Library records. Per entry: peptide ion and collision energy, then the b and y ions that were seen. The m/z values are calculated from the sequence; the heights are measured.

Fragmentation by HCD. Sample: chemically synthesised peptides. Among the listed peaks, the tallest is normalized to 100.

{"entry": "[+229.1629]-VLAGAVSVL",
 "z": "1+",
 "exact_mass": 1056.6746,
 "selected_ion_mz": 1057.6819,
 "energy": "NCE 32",
 "x": [329.239,442.323,513.360,570.381,641.418,740.487,827.519,926.587],
 "relInt": [65,45,51,47,100,77,61,11],
 "ion": ["b1","b2","b3","b4","b5","b6","b7","b8"]}

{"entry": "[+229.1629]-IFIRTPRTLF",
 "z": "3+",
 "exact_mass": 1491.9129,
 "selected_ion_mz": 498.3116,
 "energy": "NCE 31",
 "x": [166.086,279.170,317.190,343.254,380.258,430.781,445.764,490.323,502.306,557.358,575.840,603.407,633.372,734.420],
 "relInt": [67,10,5,29,57,14,5,100,10,5,14,33,86,71],
 "ion": ["y1","y2","y5(2+)","b1","b4(2+)","b5(2+)","y7(2+)","b2","y8(2+)","b7(2+)","y9(2+)","b3","y5","y6"]}

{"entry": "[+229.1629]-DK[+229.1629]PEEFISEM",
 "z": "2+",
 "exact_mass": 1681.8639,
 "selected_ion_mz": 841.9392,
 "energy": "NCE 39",
 "x": [150.058,279.101,345.197,366.133,529.300,602.834,659.376,702.455,702.892,767.414,928.550,1057.593,1204.661],
 "relInt": [13,2,37,2,100,49,10,7,5,2,3,7,4],
 "ion": ["y1","y2","b1","y3","b5(2+)","b6(2+)","b7(2+)","b2","b8(2+)","b9(2+)","b4","b5","b6"]}